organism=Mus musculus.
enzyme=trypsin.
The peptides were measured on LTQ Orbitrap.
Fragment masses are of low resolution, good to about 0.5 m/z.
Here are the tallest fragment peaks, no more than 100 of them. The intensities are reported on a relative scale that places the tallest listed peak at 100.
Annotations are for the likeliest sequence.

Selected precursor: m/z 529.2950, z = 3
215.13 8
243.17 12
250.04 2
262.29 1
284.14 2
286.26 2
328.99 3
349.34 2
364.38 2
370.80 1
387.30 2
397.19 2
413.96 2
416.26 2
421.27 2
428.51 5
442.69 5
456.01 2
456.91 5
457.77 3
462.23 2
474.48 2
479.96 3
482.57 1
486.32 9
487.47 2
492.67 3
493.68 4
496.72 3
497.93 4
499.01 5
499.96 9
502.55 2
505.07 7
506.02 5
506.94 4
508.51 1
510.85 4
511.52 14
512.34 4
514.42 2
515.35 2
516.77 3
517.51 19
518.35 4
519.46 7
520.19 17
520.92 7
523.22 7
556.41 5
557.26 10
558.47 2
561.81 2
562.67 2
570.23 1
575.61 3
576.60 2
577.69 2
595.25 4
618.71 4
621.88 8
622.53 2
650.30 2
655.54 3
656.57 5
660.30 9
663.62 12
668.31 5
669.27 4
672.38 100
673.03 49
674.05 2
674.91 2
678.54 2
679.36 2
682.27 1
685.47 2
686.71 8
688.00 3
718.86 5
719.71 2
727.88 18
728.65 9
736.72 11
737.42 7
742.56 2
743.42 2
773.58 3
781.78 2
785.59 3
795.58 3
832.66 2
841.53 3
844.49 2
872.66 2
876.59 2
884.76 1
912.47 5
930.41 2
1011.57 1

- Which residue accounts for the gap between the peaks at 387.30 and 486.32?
  Here the gap is 99.02, a match for valine (V) with its residue mass of 99.07.

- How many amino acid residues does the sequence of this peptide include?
  Residues: 15.

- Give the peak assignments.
  - y3 +HPK[+6.0201], 387.30
- y4 +V, 486.32
- y5 +A, 557.26
- y6 +V, 656.57
- y10^2, 499.96
- y11^2 +L, 556.41
- y12^2 +M, 621.88
- y13^2 +T, 672.38
- y14^2 +E, 736.72
- b2 +IE, 243.17
- y13-H2O^2, 663.62
- y14-H2O^2, 727.88
- a2, 215.13
- b13-H2O^2 or b13-NH3^2, 660.30
- y4 13C, 487.47

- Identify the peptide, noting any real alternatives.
  * IETMLGDVAVAVHPK[+6.0201], 99%

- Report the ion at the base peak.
  The signal at m/z 672.38 is annotated y13^2: the last 13 residues (TMLGDVAVAVHPK), charge 2+.

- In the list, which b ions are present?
  b2.

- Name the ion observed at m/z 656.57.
  m/z 656.57: y6, the last 6 residues (VAVHPK), charge 1+.